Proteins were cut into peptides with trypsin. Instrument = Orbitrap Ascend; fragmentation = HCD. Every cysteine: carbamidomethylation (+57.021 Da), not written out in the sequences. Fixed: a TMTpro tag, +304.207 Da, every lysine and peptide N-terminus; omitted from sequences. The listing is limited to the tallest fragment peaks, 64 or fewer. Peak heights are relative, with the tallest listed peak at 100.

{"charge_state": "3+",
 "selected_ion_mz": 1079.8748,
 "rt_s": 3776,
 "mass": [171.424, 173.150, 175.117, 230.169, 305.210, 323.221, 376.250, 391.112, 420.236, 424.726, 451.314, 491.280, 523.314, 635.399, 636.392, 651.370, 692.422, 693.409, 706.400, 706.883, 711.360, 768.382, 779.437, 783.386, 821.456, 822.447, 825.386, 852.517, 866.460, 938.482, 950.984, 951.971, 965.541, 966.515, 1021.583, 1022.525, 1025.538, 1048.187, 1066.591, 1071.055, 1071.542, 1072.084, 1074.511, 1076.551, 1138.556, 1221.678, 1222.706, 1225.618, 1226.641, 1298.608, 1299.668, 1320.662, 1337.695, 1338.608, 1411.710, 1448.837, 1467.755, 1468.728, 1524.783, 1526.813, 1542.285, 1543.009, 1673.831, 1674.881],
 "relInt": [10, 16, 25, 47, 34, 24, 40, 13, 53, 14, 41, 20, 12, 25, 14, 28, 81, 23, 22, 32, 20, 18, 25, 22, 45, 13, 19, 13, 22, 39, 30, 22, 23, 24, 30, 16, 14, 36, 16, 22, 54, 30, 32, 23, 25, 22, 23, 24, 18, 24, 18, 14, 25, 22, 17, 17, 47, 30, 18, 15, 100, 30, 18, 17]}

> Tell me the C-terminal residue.
Arginine (R)

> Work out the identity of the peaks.
175.117 [y1] | 305.210 [intact tag] | 376.250 [b1] | 491.280 [y6++] | 523.314 [b2] | 651.370 [b3] | 706.400 [y10++] | 779.437 [b4] | 852.517 [y5] | 866.460 [b5] | 950.984 [y14++] | 965.541 [b6] | 1076.551 [b7-H2O] | 1320.662 [b9-NH3] | 1526.813 [y11] | 1673.831 [y12]

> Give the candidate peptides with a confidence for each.
1. AFQQSVEQDNLFDISTEEGSTKR (confidence 99%)
Further peaks fit a co-eluting peptide: DAGYGGLSLSIEGPSK, 2+, precursor 1080.09. Ions: 451.314 [y1] | 635.399 [y3] | 692.422 [y4] | 711.360 [b4] | 768.382 [b5] | 821.456 [y5] | 938.482 [b7] | 1021.583 [y7] | 1467.755 [b12] | 1524.783 [b13]